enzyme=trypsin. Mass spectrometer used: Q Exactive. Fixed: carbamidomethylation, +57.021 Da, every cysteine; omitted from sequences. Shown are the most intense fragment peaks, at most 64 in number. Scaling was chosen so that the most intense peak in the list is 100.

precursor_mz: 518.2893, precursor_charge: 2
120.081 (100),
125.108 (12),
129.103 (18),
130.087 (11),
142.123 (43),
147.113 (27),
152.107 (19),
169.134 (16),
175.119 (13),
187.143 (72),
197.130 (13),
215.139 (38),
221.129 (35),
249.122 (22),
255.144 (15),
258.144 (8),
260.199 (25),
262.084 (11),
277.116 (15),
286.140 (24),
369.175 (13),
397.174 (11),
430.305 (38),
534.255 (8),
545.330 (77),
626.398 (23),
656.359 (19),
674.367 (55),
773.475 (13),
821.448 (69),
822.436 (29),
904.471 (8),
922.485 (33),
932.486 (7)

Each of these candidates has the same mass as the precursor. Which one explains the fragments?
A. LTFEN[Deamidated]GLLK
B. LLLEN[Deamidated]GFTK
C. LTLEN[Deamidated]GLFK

Select A (LTFEN[Deamidated]GLLK).

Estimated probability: 99%
Identified fragments: 120.081 [imm. F] | 129.103 [y(1)-H2O] | 130.087 [y(1)-NH3] | 147.113 [y(1)] | 187.143 [a(2)] | 197.130 [b(2)-H2O] | 215.139 [b(2)] | 221.129 [int(TF-CO)] | 249.122 [int(TF)] | 260.199 [y(2)] | 286.140 [int(N[Deamidated]GL)] | 430.305 [y(4)] | 545.330 [y(5)] | 656.359 [y(6)-H2O] | 674.367 [y(6)] | 821.448 [y(7)] | 904.471 [y(8)-H2O] | 922.485 [y(8)]